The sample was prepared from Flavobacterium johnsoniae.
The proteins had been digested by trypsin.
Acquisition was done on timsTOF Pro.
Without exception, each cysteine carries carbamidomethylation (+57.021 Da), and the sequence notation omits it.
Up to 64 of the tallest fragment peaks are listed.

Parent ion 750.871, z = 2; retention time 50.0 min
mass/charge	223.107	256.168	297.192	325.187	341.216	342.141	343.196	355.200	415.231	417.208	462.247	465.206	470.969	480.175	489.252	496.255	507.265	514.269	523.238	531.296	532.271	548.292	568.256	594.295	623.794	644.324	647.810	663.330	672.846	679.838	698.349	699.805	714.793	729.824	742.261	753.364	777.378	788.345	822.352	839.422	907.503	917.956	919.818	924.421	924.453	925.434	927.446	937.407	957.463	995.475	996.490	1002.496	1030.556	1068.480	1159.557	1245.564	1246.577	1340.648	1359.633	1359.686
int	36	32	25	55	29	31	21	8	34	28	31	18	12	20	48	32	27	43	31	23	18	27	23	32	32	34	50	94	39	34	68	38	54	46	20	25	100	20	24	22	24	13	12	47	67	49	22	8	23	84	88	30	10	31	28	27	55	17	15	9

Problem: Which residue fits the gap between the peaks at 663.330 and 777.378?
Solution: Gap of 114.048 observed, consistent with residue mass 114.043 for asparagine (N).

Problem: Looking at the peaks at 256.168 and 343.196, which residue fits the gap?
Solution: The observed gap, 87.028, agrees with the residue mass of serine (S), 87.032.

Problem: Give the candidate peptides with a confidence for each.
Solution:
- AALSYAFNDNTSVK	almost certain

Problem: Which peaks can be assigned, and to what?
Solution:
y6: 663.330
y7: 777.378
y8: 924.453
y9: 995.475
y11: 1245.564
y12²⁺: 679.838
b3: 256.168
b4: 343.196
y12-H2O: 1340.648
b4-H2O: 325.187